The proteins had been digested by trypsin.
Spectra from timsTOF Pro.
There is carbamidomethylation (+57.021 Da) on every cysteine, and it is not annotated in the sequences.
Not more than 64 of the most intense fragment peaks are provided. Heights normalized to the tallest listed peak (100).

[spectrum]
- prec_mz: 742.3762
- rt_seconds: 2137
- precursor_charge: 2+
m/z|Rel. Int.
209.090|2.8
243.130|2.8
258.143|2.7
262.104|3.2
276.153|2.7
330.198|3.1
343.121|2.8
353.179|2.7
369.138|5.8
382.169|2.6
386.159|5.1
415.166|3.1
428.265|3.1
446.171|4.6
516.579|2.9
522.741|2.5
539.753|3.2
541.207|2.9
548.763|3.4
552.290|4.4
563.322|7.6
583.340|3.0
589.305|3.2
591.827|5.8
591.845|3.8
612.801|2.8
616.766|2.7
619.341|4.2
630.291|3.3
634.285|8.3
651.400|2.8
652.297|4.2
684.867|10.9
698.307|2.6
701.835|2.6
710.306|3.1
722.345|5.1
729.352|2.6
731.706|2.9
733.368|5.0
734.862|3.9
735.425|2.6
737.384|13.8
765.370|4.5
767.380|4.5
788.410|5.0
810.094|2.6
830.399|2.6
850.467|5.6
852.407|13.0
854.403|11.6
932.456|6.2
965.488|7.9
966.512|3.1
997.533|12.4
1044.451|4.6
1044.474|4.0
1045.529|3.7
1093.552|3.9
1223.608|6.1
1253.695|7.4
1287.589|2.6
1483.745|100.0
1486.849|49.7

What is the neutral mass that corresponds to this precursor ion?
A neutral mass of 1482.738 Da follows from (m/z − 1.00728) × 2.

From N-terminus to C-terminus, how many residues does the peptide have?
The peptide is 13 residues long.

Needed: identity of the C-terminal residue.
Residue: lysine (K).

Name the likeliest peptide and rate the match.
DDAGKFLNAYIEK, probability 99%

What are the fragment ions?
precursor+ = 1483.745, y(6)+ = 737.384, y(8)+ = 997.533, y(12)++ = 684.867, b(6)+ = 634.285, y(9)++ = 563.322, y(11)+ = 1253.695, b(9)+ = 932.456, y(10)++ = 591.827, y(7)+ = 850.467, precursor-H2O++ = 733.368, b(10)-NH3++ = 539.753, y(2)-H2O+ = 258.143, y(2)+ = 276.153, b(7)-H2O+ = 729.352

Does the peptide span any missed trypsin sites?
1; cleavage was missed after K5.

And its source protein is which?
Pyruvate, phosphate dikinase (CCNA_01538, A0A0H3C7L8), residues 800 to 812.